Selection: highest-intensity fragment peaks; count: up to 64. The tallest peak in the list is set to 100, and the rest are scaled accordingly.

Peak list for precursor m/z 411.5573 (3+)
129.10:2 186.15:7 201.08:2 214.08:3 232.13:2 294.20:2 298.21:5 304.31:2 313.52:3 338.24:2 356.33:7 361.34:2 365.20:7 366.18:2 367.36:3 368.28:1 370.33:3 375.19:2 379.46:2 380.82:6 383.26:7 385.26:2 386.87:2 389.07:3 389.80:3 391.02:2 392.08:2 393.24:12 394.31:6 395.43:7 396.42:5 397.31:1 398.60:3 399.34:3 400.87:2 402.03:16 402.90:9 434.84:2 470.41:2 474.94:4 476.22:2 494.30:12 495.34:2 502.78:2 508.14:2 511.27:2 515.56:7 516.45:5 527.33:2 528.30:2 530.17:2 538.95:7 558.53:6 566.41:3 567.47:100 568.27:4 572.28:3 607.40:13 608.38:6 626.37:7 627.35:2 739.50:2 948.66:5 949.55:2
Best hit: VGKPEDIEAFK (0.99)
Elemental formula: C56H89N13O18; Calculated monoisotopic mass: 1231.6449 Da; Bond coverage: 6 of 10; Protein: Dihydrolipoyllysine-residue acetyltransferase component of pyruvate dehydrogenase complex, mitochondrial (DLAT, P10515); Species: Homo sapiens; Neutral mass: 1231.650 Da; Order not fixed by the main ion series: P4-D6, E8-A9, F10-K11
Fragment matches: y4 at 494.30, y5 at 607.40, y8 at 948.66, y8(2+) at 474.94, y9(2+) at 538.95, y10(2+) at 567.47, b6 at 626.37, b7(2+) at 370.33, b9(2+) at 470.41, y4 M+1 at 495.34, b6 M+1 at 627.35, y8 M+1 at 949.55

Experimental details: Taxonomy: Homo sapiens. Conditions of this sample: strain: HEK293T; material: cells; treatment: bait: MALAT1-targeting guide RNA; method: CARPID proximity labelling, LC-MS/MS. The proteins had been digested by trypsin. Expect fragment mass errors of up to 0.5 m/z.